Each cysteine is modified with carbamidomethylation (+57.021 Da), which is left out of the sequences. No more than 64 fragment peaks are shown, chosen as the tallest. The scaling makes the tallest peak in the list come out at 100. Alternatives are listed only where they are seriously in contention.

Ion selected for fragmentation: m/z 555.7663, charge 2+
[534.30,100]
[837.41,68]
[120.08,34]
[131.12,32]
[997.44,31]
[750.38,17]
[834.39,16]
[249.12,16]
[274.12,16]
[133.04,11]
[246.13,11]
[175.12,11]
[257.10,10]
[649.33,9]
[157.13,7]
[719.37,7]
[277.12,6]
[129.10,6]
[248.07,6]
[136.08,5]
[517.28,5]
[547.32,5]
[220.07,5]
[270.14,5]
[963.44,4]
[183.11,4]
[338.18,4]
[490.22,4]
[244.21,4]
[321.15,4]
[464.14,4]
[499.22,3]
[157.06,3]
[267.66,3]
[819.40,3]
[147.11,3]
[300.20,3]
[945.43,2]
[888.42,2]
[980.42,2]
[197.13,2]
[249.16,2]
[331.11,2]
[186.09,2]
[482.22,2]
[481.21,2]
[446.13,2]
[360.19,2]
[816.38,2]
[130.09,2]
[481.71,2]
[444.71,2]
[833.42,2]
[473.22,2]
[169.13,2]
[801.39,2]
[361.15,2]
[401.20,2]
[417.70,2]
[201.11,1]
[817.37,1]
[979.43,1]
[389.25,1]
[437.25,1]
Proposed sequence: ICSTDPVYR
Chance of being right: 99%
Runners-up: none close
Cleavages seen: 8 of 8; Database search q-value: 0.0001; Neutral mass: 1109.518 Da; Residues whose order the peaks leave open: none
Ions assigned:
- y1, 175.12
- y2, 338.18
- y3, 437.25
- y4, 534.30
- y4++, 267.66
- y5, 649.33
- y6, 750.38
- y7, 837.41
- y8, 997.44
- y8++, 499.22
- b2, 274.12
- b3, 361.15
- y2-NH3, 321.15
- y4-NH3, 517.28
- y7-H2O, 819.40
- y8-H2O, 979.43
- y8-NH3, 980.42
- y8-H2O++, 490.22
- a2, 246.13
- internal PV-CO, 169.13
- internal PV, 197.13
- internal CS-CO, 220.07
- internal CS, 248.07
- internal PVY, 360.19
- internal CSTD, 464.14
- immonium C(cam), 133.04
- immonium Y, 136.08

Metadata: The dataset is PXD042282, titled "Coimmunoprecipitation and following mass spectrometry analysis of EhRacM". The sample was prepared from Entamoeba histolytica HM-1:IMSS. Sample details: strain: HM-1:IMSS; material: trophozoites; genotype: empty vector (pEhEx-HA mock); treatment: DSP crosslinking; medium: BIS medium; extract: anti-HA co-immunoprecipitation eluate. Proteolytic enzyme: trypsin. The peptides were measured on Orbitrap Fusion Lumos.